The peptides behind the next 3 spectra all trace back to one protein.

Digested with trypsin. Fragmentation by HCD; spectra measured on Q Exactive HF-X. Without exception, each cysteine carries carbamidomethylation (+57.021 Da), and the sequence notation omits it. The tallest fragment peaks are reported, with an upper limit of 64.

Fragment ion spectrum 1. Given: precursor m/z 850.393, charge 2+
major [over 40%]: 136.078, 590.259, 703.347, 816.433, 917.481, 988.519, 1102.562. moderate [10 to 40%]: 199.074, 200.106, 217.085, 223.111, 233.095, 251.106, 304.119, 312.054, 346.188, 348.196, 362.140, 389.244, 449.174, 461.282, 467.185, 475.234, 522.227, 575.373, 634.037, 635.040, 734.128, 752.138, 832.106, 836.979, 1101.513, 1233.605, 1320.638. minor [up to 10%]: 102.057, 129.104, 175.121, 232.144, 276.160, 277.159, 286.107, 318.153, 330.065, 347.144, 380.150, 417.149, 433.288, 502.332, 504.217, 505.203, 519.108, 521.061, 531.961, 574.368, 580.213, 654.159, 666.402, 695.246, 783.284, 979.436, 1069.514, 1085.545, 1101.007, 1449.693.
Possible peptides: {"YSESMNATILDENGR": "confident, 99%"}
Peaks accounted for: {"y1": 175.12, "y2": 232.14, "y3": 346.19, "y4": 475.23, "y5": 590.26, "y6": 703.35, "y7": 816.43, "y8": 917.48, "y9": 988.52, "y10": 1102.56, "y11": 1233.61, "y12": 1320.64, "y13": 1449.69, "b2": 251.11, "b3": 380.15, "b4": 467.19, "y10-NH3": 1085.55, "b2-H2O": 233.10, "b3-H2O": 362.14, "b4-H2O": 449.17, "b5-H2O": 580.21, "b6-NH3": 695.25, "b9-H2O": 979.44, "a2": 223.11, "int. SE-H2O": 199.07, "int. SE": 217.09, "int. SES-H2O": 286.11, "int. SES": 304.12, "imm E": 102.06, "imm Y": 136.08}

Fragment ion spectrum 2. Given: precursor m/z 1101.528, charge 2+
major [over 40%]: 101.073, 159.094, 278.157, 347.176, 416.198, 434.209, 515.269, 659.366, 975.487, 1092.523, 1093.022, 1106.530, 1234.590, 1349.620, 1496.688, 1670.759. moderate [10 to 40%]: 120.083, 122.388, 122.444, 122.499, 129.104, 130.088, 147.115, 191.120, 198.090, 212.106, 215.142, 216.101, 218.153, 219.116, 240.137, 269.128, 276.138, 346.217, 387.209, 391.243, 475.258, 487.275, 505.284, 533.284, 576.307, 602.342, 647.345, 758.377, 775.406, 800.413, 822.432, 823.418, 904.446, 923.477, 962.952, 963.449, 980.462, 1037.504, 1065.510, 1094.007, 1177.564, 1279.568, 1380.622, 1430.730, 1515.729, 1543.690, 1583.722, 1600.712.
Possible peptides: {"ELWEESGRYETYGPNLMK": "confident, 99%"}
Peaks accounted for: {"y1": 147.12, "y2": 278.16, "y3": 391.24, "y4": 505.28, "y5": 602.34, "y6": 659.37, "y7": 822.43, "y8": 923.48, "y13(2+)": 758.38, "y16(2+)": 980.46, "b10": 1279.57, "b11": 1380.62, "b12": 1543.69, "b13": 1600.71, "b16(2+)": 962.95, "y1-H2O": 129.10, "y1-NH3": 130.09, "y4-H2O": 487.28, "a2": 215.14, "p-H2O(2+)": 1092.52, "p-NH3(2+)": 1093.02, "int. GPN": 269.13, "imm W": 159.09, "b16(2+) iso1": 963.45}

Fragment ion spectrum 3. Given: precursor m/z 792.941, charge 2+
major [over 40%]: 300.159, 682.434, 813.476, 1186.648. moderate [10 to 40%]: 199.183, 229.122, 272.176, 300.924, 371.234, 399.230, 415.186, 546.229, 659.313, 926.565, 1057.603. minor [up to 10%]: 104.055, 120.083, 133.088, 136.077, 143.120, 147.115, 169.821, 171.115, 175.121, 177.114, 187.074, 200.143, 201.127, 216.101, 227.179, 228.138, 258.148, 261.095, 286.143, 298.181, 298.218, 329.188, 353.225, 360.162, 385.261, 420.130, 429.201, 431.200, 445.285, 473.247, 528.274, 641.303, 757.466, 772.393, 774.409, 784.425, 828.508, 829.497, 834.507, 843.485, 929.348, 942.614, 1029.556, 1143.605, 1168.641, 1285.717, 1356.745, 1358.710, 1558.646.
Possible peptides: {"IDAVEMLMPSLLPR": "confident, 99%"}
Peaks accounted for: {"y1": 175.12, "y2": 272.18, "y3": 385.26, "y6": 682.43, "y7": 813.48, "y8": 926.57, "y9": 1057.60, "y10": 1186.65, "y11": 1285.72, "y12": 1356.75, "b2": 229.12, "b3": 300.16, "b4": 399.23, "b5": 528.27, "b6": 659.31, "b7": 772.39, "y10-H2O": 1168.64, "b6-H2O": 641.30, "a2": 201.13, "a4": 371.23, "p-NH3(2+)": 784.43, "int. AV-CO": 143.12, "int. AV": 171.12, "int. DA": 187.07, "int. LL-CO": 199.18, "int. LL": 227.18, "int. EM": 261.10, "int. DAV": 286.14, "int. PSL": 298.18, "int. VEM": 360.16, "int. DAVE": 415.19, "int. AVEM": 431.20, "int. VEML": 473.25, "imm M": 104.06}

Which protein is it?
Proline--tRNA ligase (proS, A0AAW8RAA0, Carnobacterium divergens).

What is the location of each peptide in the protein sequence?
IDAVEMLMPSLLPR (64-77), ELWEESGRYETYGPNLMK (78-95), YSESMNATILDENGR (418-432).

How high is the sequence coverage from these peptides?
47 out of 568 residues (8%).